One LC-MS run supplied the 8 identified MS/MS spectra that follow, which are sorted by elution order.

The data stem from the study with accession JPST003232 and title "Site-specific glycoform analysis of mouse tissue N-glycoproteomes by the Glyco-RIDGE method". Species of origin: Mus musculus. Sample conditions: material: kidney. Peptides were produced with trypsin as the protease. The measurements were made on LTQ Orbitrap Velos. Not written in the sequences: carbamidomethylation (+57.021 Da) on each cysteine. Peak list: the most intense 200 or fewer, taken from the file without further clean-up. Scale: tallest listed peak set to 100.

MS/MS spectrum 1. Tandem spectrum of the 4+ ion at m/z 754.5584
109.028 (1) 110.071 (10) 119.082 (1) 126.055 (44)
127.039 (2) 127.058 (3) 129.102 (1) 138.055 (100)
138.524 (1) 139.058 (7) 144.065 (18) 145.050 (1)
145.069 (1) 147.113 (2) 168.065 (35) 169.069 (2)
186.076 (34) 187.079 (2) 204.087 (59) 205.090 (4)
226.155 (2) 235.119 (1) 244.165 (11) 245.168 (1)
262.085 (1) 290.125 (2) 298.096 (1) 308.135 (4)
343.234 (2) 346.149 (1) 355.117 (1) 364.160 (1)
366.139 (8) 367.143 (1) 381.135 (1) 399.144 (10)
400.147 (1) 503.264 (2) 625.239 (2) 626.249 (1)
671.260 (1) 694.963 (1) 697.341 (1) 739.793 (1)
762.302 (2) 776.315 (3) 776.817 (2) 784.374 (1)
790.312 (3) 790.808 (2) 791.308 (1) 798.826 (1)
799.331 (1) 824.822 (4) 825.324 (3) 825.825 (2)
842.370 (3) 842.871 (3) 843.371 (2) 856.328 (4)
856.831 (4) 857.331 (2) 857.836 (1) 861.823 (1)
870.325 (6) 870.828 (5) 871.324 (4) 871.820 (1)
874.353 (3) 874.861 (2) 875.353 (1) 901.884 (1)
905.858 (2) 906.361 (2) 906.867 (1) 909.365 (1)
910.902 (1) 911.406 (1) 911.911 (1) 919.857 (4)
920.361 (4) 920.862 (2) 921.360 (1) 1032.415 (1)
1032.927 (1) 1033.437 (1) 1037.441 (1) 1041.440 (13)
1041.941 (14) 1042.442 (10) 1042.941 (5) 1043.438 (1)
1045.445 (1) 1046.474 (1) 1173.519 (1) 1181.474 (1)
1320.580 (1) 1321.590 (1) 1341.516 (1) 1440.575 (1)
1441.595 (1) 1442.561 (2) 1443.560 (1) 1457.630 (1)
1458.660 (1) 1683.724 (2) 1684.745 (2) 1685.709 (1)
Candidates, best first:
* TCHPEHFQCTSGHCVPK with O-linked sugar of composition HexNAc3Hex2 (+933.344 Da); the site is not settled | 0.90
Assignments:
m/z 110.071: imm(H)
m/z 129.102: y1-H2O
m/z 138.055: oxonium HexNAc fragment
m/z 139.058: oxonium HexNAc fragment M+1
m/z 144.065: oxonium HexNAc fragment
m/z 145.069: oxonium HexNAc fragment M+1
m/z 147.113: y1
m/z 168.065: oxonium HexNAc-2H2O
m/z 169.069: oxonium HexNAc-2H2O M+1
m/z 186.076: oxonium HexNAc-H2O
m/z 187.079: oxonium HexNAc-H2O M+1
m/z 204.087: oxonium HexNAc
m/z 205.090: oxonium HexNAc M+1
m/z 226.155: y2-H2O
m/z 235.119: int(HP)
m/z 244.165: y2
m/z 245.168: y2 M+1
m/z 262.085: int(CT)
m/z 298.096: int(CH)
m/z 343.234: y3
m/z 346.149: int(HPE-H2O)
m/z 355.117: int(GHC)
m/z 364.160: int(HPE)
m/z 366.139: oxonium HexHexNAc
m/z 367.143: oxonium HexHexNAc M+1
m/z 399.144: b3
m/z 400.147: b3 M+1
m/z 503.264: y4
m/z 625.239: b5
m/z 762.302: b6
m/z 790.312: b13++
m/z 790.808: b13++ M+1
m/z 791.308: b13++ M+2
m/z 842.370: y14++
m/z 842.871: y14++ M+1
m/z 843.371: y14++ M+2
m/z 870.325: b14++
m/z 870.828: b14++ M+1
m/z 871.324: b14++ M+2
m/z 871.820: b14++ M+3
m/z 909.365: b7
m/z 910.902: y15++
m/z 911.406: y15++ M+1
m/z 911.911: y15++ M+2
m/z 919.857: b15++
m/z 920.361: b15++ M+1
m/z 920.862: b15++ M+2
m/z 921.360: b15++ M+3
m/z 1041.440: Y0++
m/z 1041.941: Y0++ M+1
m/z 1042.442: Y0++ M+2
m/z 1042.941: Y0++ M+3
m/z 1320.580: y11
m/z 1321.590: y11 M+1
m/z 1442.561: b12
m/z 1443.560: b12 M+1
m/z 1457.630: y12
m/z 1683.724: y14

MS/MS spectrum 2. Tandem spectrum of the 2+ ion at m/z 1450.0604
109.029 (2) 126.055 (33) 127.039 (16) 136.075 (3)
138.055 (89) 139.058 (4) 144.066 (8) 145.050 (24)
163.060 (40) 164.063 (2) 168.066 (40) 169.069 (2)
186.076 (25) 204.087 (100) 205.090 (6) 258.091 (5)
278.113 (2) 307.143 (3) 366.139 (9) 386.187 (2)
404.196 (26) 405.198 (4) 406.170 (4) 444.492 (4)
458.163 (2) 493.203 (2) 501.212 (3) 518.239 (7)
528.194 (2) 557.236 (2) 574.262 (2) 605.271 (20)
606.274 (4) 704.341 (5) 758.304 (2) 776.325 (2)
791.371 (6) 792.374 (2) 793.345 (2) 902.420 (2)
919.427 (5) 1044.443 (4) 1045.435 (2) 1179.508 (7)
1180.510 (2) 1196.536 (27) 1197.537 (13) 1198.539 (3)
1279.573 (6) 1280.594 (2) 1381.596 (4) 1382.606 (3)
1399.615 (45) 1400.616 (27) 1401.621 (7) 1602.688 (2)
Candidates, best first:
* YN[Glycan:HexNAc2Hex8]QSVSNPCK | 0.90
PTMs: an N-glycan of composition HexNAc2Hex8 on N2
Precursor error: -1.5 ppm
Assignments:
m/z 136.075: imm(Y)
m/z 138.055: oxonium HexNAc fragment
m/z 139.058: oxonium HexNAc fragment M+1
m/z 144.066: oxonium HexNAc fragment
m/z 168.066: oxonium HexNAc-2H2O
m/z 169.069: oxonium HexNAc-2H2O M+1
m/z 186.076: oxonium HexNAc-H2O
m/z 204.087: oxonium HexNAc
m/z 205.090: oxonium HexNAc M+1
m/z 258.091: int(PC)
m/z 278.113: b2
m/z 307.143: y2
m/z 366.139: oxonium HexHexNAc
m/z 386.187: y3-H2O
m/z 404.196: y3
m/z 405.198: y3 M+1
m/z 406.170: b3
m/z 493.203: b4
m/z 501.212: y4-NH3
m/z 518.239: y4
m/z 528.194: oxonium Hex2HexNAc
m/z 574.262: b5-H2O
m/z 605.271: y5
m/z 606.274: y5 M+1
m/z 704.341: y6
m/z 776.325: b7-NH3
m/z 791.371: y7
m/z 792.374: y7 M+1
m/z 793.345: b7
m/z 919.427: y8
m/z 1196.536: Y0
m/z 1197.537: Y0 M+1
m/z 1198.539: Y0 M+2
m/z 1399.615: Y1
m/z 1400.616: Y1 M+1
m/z 1401.621: Y1 M+2
m/z 1602.688: Y2

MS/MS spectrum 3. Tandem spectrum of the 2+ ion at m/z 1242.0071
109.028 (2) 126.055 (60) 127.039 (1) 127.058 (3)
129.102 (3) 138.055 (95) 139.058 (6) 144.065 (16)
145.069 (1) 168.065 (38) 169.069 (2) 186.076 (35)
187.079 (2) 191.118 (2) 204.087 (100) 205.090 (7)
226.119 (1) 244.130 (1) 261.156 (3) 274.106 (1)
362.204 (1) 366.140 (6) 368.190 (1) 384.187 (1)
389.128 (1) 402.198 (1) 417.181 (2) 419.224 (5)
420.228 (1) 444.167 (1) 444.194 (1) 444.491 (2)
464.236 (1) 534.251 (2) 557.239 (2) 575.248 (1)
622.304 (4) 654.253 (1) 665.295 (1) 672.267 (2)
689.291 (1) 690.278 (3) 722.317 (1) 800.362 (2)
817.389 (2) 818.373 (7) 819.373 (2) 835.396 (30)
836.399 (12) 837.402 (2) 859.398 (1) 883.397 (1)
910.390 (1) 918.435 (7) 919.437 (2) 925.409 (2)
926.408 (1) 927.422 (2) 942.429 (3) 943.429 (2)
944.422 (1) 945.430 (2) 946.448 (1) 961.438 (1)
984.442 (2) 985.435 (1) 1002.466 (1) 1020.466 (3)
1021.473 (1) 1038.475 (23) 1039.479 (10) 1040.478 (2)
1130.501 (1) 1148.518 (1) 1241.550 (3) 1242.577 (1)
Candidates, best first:
* IGMDGTNK with an N-glycan of about 1648 Da, composition not settled | 0.90
Assignments:
m/z 129.102: y1-H2O
m/z 138.055: oxonium HexNAc fragment
m/z 139.058: oxonium HexNAc fragment M+1
m/z 144.065: oxonium HexNAc fragment
m/z 145.069: oxonium HexNAc fragment M+1
m/z 168.065: oxonium HexNAc-2H2O
m/z 169.069: oxonium HexNAc-2H2O M+1
m/z 186.076: oxonium HexNAc-H2O
m/z 187.079: oxonium HexNAc-H2O M+1
m/z 204.087: oxonium HexNAc
m/z 205.090: oxonium HexNAc M+1
m/z 244.130: y2-NH3
m/z 261.156: y2
m/z 274.106: int(DGT)
m/z 366.140: oxonium HexHexNAc
m/z 402.198: y4-NH3
m/z 417.181: b4
m/z 419.224: y4
m/z 420.228: y4 M+1
m/z 534.251: y5
m/z 557.239: b6-H2O
m/z 575.248: b6
m/z 672.267: b7-NH3
m/z 689.291: b7
m/z 835.396: Y0
m/z 836.399: Y0 M+1
m/z 837.402: Y0 M+2
m/z 1038.475: Y1
m/z 1039.479: Y1 M+1
m/z 1040.478: Y1 M+2

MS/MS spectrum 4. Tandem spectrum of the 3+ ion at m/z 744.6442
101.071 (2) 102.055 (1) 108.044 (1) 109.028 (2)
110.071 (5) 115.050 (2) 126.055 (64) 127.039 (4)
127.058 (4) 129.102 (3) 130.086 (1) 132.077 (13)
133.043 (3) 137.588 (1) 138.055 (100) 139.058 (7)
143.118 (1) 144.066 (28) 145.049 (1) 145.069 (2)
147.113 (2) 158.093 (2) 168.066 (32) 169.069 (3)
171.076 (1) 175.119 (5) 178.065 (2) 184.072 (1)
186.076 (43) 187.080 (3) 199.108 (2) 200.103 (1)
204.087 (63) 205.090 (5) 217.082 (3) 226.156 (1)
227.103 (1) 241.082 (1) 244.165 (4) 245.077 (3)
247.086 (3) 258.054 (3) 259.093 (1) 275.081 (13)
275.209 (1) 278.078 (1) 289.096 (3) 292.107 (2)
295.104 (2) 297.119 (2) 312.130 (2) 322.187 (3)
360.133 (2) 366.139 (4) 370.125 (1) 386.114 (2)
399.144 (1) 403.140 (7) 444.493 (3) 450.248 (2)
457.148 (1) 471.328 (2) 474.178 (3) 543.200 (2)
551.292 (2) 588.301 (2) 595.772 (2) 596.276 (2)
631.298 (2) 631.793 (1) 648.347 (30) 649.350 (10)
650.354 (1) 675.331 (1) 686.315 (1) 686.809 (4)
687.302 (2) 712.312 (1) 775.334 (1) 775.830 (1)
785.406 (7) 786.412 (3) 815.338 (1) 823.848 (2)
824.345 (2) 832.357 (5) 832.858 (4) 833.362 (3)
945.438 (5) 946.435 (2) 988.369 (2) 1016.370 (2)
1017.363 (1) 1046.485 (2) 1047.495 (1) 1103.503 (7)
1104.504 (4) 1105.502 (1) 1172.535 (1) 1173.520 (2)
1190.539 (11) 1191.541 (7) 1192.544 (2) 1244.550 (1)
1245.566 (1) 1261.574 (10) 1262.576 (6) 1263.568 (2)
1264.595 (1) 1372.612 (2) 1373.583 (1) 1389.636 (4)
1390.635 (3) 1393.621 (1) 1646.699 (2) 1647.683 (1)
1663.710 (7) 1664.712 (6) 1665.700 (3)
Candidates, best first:
* NCQASGTCHPTQFR, carrying O-linked sugar of composition HexNAc2Hex1 (+568.212 Da) at an undetermined site | 0.90
Assignments:
m/z 101.071: imm(Q)
m/z 110.071: imm(H)
m/z 133.043: imm(C(cam))
m/z 138.055: oxonium HexNAc fragment
m/z 139.058: oxonium HexNAc fragment M+1
m/z 144.066: oxonium HexNAc fragment
m/z 145.069: oxonium HexNAc fragment M+1
m/z 158.093: y1-NH3
m/z 168.066: oxonium HexNAc-2H2O
m/z 169.069: oxonium HexNAc-2H2O M+1
m/z 175.119: y1
m/z 186.076: oxonium HexNAc-H2O
m/z 187.080: oxonium HexNAc-H2O M+1
m/z 199.108: int(PT)
m/z 200.103: int(QA)
m/z 204.087: oxonium HexNAc
m/z 205.090: oxonium HexNAc M+1
m/z 247.086: a2
m/z 258.054: b2-NH3
m/z 275.081: b2
m/z 289.096: int(CQ)
m/z 322.187: y2
m/z 360.133: int(CQA)
m/z 366.139: oxonium HexHexNAc
m/z 386.114: b3-NH3
m/z 399.144: int(TCH)
m/z 403.140: b3
m/z 450.248: y3
m/z 457.148: b4-NH3
m/z 474.178: b4
m/z 543.200: b5-H2O
m/z 551.292: y4
m/z 595.772: y10++
m/z 596.276: y10++ M+1
m/z 648.347: y5
m/z 649.350: y5 M+1
m/z 650.354: y5 M+2
m/z 686.315: y12-H2O++
m/z 686.809: y12-NH3++
m/z 775.334: y13++
m/z 775.830: y13++ M+1
m/z 785.406: y6
m/z 786.412: y6 M+1
m/z 832.357: Y0++
m/z 832.858: Y0++ M+1
m/z 833.362: Y0++ M+2
m/z 945.438: y7
m/z 946.435: y7 M+1
m/z 988.369: a9
m/z 1016.370: b9
m/z 1046.485: y8
m/z 1047.495: y8 M+1
m/z 1103.503: y9
m/z 1104.504: y9 M+1
m/z 1105.502: y9 M+2
m/z 1172.535: y10-H2O
m/z 1173.520: y10-NH3
m/z 1190.539: y10
m/z 1191.541: y10 M+1
m/z 1192.544: y10 M+2
m/z 1244.550: y11-NH3
m/z 1261.574: y11
m/z 1262.576: y11 M+1
m/z 1263.568: y11 M+2
m/z 1372.612: y12-NH3
m/z 1389.636: y12
m/z 1390.635: y12 M+1
m/z 1663.710: Y0
m/z 1664.712: Y0 M+1

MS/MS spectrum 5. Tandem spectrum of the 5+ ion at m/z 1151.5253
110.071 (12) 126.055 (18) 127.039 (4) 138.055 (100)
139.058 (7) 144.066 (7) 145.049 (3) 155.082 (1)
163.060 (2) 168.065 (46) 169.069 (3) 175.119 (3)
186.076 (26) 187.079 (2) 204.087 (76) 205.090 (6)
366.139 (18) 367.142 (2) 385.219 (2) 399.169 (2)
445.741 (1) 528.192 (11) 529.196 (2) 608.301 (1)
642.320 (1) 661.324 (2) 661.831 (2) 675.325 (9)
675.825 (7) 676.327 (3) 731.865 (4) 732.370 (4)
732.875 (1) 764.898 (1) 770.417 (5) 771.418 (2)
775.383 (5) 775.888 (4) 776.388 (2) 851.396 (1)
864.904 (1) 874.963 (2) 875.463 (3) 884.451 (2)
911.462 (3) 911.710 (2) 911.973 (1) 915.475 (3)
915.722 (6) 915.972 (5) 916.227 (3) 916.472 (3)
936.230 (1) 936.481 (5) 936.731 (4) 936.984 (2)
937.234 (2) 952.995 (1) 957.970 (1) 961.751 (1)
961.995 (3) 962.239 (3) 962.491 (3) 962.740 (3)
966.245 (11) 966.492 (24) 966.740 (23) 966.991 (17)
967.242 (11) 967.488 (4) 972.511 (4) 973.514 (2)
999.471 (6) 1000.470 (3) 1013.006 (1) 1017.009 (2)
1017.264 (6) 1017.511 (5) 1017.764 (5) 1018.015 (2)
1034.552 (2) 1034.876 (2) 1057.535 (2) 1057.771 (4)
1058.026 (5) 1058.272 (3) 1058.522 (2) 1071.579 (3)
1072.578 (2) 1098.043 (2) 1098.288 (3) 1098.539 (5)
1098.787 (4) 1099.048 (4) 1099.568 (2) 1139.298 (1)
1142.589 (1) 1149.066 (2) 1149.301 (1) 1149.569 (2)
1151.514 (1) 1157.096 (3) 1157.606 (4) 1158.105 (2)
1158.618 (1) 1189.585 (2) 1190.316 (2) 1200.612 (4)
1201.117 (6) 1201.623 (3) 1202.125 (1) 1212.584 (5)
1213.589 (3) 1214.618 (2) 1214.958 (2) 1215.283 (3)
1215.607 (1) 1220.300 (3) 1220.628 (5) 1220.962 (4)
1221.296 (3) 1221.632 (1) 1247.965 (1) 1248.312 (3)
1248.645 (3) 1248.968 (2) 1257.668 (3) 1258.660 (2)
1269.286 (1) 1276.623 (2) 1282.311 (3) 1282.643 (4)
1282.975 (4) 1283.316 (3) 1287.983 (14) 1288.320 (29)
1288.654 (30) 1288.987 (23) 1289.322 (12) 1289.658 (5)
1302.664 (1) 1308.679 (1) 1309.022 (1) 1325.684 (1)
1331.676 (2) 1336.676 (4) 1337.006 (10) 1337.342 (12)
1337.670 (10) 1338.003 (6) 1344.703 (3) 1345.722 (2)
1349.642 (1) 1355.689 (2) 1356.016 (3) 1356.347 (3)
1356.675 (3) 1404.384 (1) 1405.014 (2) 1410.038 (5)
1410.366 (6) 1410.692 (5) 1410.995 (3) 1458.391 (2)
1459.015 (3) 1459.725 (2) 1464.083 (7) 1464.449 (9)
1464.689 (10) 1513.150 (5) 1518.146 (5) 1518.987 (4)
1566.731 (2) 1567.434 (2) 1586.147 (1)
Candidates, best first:
* IRDQELEDNVHISPN[Glycan:HexNAc4Hex7Fuc1]GSIITIVGTRPSNHGAYR at M+2 | 0.90
PTMs: an N-glycan of composition HexNAc4Hex7Fuc1 on N15
Assignments:
m/z 110.071: imm(H)
m/z 138.055: oxonium HexNAc fragment
m/z 139.058: oxonium HexNAc fragment M+1
m/z 144.066: oxonium HexNAc fragment
m/z 168.065: oxonium HexNAc-2H2O
m/z 169.069: oxonium HexNAc-2H2O M+1
m/z 175.119: y1
m/z 186.076: oxonium HexNAc-H2O
m/z 187.079: oxonium HexNAc-H2O M+1
m/z 204.087: oxonium HexNAc
m/z 205.090: oxonium HexNAc M+1
m/z 366.139: oxonium HexHexNAc
m/z 367.142: oxonium HexHexNAc M+1
m/z 385.219: b3
m/z 528.192: oxonium Hex2HexNAc
m/z 529.196: oxonium Hex2HexNAc M+1
m/z 608.301: y11++
m/z 675.325: b11++
m/z 675.825: b11++ M+1
m/z 676.327: b11++ M+2
m/z 731.865: b12++
m/z 732.370: b12++ M+1
m/z 732.875: b12++ M+2
m/z 764.898: y14++
m/z 775.383: b13++
m/z 775.888: b13++ M+1
m/z 776.388: b13++ M+2
m/z 884.451: b7
m/z 915.475: Y0++++
m/z 915.722: Y0++++ M+1
m/z 915.972: Y0++++ M+2
m/z 916.227: Y0++++ M+3
m/z 966.245: Y1++++
m/z 966.492: Y1++++ M+1
m/z 966.740: Y1++++ M+2
m/z 966.991: Y1++++ M+3
m/z 999.471: b8
m/z 1000.470: b8 M+1
m/z 1017.009: Y2++++
m/z 1017.264: Y2++++ M+1
m/z 1017.511: Y2++++ M+2
m/z 1017.764: Y2++++ M+3
m/z 1057.535: y9
m/z 1098.043: Y4++++
m/z 1098.288: Y4++++ M+1
m/z 1098.539: Y4++++ M+2
m/z 1098.787: Y4++++ M+3
m/z 1212.584: b10
m/z 1213.589: b10 M+1
m/z 1220.300: Y0+++
m/z 1220.628: Y0+++ M+1
m/z 1220.962: Y0+++ M+2
m/z 1221.296: Y0+++ M+3
m/z 1287.983: Y1+++
m/z 1288.320: Y1+++ M+1
m/z 1288.654: Y1+++ M+2
m/z 1288.987: Y1+++ M+3
m/z 1336.676: Y1+Fuc+++
m/z 1337.006: Y1+Fuc+++ M+1
m/z 1337.342: Y1+Fuc+++ M+2
m/z 1337.670: Y1+Fuc+++ M+3
m/z 1349.642: b11
m/z 1355.689: Y2+++
m/z 1356.016: Y2+++ M+1
m/z 1356.347: Y2+++ M+2
m/z 1356.675: Y2+++ M+3

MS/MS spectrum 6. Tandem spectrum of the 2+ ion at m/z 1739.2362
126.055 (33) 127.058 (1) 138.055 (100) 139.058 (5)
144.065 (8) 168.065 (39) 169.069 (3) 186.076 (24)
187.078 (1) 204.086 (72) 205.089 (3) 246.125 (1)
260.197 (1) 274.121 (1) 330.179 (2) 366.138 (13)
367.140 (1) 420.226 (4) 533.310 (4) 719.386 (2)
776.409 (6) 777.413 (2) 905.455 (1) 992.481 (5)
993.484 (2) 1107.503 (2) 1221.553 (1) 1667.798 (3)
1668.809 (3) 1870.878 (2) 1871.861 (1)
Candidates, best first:
* FSLVNDSEGWLCIK with an N-glycan of about 1810 Da, composition not settled | 0.90
Assignments:
m/z 138.055: oxonium HexNAc fragment
m/z 139.058: oxonium HexNAc fragment M+1
m/z 144.065: oxonium HexNAc fragment
m/z 168.065: oxonium HexNAc-2H2O
m/z 169.069: oxonium HexNAc-2H2O M+1
m/z 186.076: oxonium HexNAc-H2O
m/z 187.078: oxonium HexNAc-H2O M+1
m/z 204.086: oxonium HexNAc
m/z 205.089: oxonium HexNAc M+1
m/z 246.125: int(LC-CO)
m/z 260.197: y2
m/z 274.121: int(LC)
m/z 330.179: b3-H2O
m/z 366.138: oxonium HexHexNAc
m/z 367.140: oxonium HexHexNAc M+1
m/z 420.226: y3
m/z 533.310: y4
m/z 719.386: y5
m/z 776.409: y6
m/z 777.413: y6 M+1
m/z 905.455: y7
m/z 992.481: y8
m/z 993.484: y8 M+1
m/z 1107.503: y9
m/z 1667.798: Y0
m/z 1668.809: Y0 M+1
m/z 1870.878: Y1

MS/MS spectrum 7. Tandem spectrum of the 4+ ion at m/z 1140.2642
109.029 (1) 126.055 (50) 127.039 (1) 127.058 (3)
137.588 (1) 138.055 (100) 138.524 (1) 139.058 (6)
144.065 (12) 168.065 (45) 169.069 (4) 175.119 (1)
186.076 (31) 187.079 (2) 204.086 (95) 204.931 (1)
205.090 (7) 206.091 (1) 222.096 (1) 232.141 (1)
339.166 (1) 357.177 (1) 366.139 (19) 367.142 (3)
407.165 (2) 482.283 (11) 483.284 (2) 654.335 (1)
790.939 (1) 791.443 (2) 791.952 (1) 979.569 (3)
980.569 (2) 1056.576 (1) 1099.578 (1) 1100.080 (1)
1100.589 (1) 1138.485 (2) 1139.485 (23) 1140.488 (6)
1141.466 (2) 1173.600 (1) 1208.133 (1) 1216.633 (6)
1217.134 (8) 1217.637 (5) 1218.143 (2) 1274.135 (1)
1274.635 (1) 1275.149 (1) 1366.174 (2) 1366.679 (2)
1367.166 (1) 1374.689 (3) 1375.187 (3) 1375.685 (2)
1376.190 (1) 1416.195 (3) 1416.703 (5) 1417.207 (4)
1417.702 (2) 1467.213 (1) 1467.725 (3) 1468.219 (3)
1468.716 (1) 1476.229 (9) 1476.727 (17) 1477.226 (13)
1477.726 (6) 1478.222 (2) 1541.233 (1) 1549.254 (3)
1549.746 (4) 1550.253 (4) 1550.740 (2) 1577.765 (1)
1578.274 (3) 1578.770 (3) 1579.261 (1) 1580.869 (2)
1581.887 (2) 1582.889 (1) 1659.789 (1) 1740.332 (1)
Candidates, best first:
* SN[Glycan:HexNAc5Hex4Fuc1]DSFSAASIIFSNGRDLLVGDLHGR | 0.90
PTMs: an N-glycan of composition HexNAc5Hex4Fuc1 on N2
Precursor error: -0.2 ppm
Assignments:
m/z 138.055: oxonium HexNAc fragment
m/z 139.058: oxonium HexNAc fragment M+1
m/z 144.065: oxonium HexNAc fragment
m/z 168.065: oxonium HexNAc-2H2O
m/z 169.069: oxonium HexNAc-2H2O M+1
m/z 175.119: y1
m/z 186.076: oxonium HexNAc-H2O
m/z 187.079: oxonium HexNAc-H2O M+1
m/z 204.086: oxonium HexNAc
m/z 205.090: oxonium HexNAc M+1
m/z 206.091: oxonium HexNAc M+2
m/z 232.141: y2
m/z 366.139: oxonium HexHexNAc
m/z 367.142: oxonium HexHexNAc M+1
m/z 482.283: y4
m/z 483.284: y4 M+1
m/z 654.335: y6
m/z 979.569: y9
m/z 980.569: y9 M+1
m/z 1216.633: y23++
m/z 1217.134: y23++ M+1
m/z 1217.637: y23++ M+2
m/z 1218.143: y23++ M+3
m/z 1374.689: Y0++
m/z 1375.187: Y0++ M+1
m/z 1375.685: Y0++ M+2
m/z 1376.190: Y0++ M+3
m/z 1476.229: Y1++
m/z 1476.727: Y1++ M+1
m/z 1477.226: Y1++ M+2
m/z 1477.726: Y1++ M+3
m/z 1549.254: Y1+Fuc++
m/z 1549.746: Y1+Fuc++ M+1
m/z 1550.253: Y1+Fuc++ M+2
m/z 1577.765: Y2++
m/z 1578.274: Y2++ M+1
m/z 1578.770: Y2++ M+2
m/z 1579.261: Y2++ M+3

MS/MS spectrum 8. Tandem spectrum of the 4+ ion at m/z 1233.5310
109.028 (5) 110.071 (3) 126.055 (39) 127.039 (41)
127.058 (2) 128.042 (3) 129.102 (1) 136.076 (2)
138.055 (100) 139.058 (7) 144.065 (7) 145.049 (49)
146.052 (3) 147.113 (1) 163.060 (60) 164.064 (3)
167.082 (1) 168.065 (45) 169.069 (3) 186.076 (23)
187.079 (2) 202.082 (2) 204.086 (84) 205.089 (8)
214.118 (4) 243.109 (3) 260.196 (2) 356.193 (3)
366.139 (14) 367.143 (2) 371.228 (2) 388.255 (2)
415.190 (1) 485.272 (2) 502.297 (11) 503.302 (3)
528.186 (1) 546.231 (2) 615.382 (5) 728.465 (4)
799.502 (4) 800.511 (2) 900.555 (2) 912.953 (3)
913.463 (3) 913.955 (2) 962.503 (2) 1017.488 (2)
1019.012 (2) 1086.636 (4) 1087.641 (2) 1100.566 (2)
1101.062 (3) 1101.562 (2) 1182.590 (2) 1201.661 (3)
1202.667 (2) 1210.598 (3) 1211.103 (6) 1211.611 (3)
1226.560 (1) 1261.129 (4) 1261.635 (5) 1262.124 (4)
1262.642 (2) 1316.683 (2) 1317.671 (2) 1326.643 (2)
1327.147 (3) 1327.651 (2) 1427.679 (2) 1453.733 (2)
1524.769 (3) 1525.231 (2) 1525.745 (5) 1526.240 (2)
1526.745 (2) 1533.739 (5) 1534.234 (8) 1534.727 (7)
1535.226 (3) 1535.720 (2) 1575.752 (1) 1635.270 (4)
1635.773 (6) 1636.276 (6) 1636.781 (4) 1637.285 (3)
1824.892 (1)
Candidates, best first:
* VNSN[Glycan:HexNAc2Hex9]MTGYYIVHYAHDDWTALINQLK | 0.90
PTMs: an N-glycan of composition HexNAc2Hex9 on N4
Precursor error: -2.0 ppm
Assignments:
m/z 110.071: imm(H)
m/z 129.102: y1-H2O
m/z 136.076: imm(Y)
m/z 138.055: oxonium HexNAc fragment
m/z 139.058: oxonium HexNAc fragment M+1
m/z 144.065: oxonium HexNAc fragment
m/z 147.113: y1
m/z 168.065: oxonium HexNAc-2H2O
m/z 169.069: oxonium HexNAc-2H2O M+1
m/z 186.076: oxonium HexNAc-H2O
m/z 187.079: oxonium HexNAc-H2O M+1
m/z 202.082: int(NS)
m/z 204.086: oxonium HexNAc
m/z 205.089: oxonium HexNAc M+1
m/z 214.118: b2
m/z 243.109: int(NQ)
m/z 260.196: y2
m/z 356.193: int(INQ)
m/z 366.139: oxonium HexHexNAc
m/z 367.143: oxonium HexHexNAc M+1
m/z 371.228: y3-NH3
m/z 388.255: y3
m/z 415.190: b4
m/z 485.272: y4-NH3
m/z 502.297: y4
m/z 503.302: y4 M+1
m/z 528.186: oxonium Hex2HexNAc
m/z 546.231: b5
m/z 615.382: y5
m/z 728.465: y6
m/z 799.502: y7
m/z 800.511: y7 M+1
m/z 900.555: y8
m/z 912.953: y15++
m/z 962.503: y16++
m/z 1019.012: y17++
m/z 1086.636: y9
m/z 1087.641: y9 M+1
m/z 1100.566: y18++
m/z 1101.062: y18++ M+1
m/z 1101.562: y18++ M+2
m/z 1201.661: y10
m/z 1202.667: y10 M+1
m/z 1210.598: y20++
m/z 1211.103: y20++ M+1
m/z 1211.611: y20++ M+2
m/z 1226.560: b21++
m/z 1261.129: y21++
m/z 1261.635: y21++ M+1
m/z 1316.683: y11
m/z 1326.643: y22++
m/z 1327.147: y22++ M+1
m/z 1327.651: y22++ M+2
m/z 1453.733: y12
m/z 1524.769: y13
m/z 1533.739: Y0++
m/z 1534.234: Y0++ M+1
m/z 1534.727: Y0++ M+2
m/z 1535.226: Y0++ M+3
m/z 1635.270: Y1++
m/z 1635.773: Y1++ M+1
m/z 1636.276: Y1++ M+2
m/z 1636.781: Y1++ M+3
m/z 1824.892: y15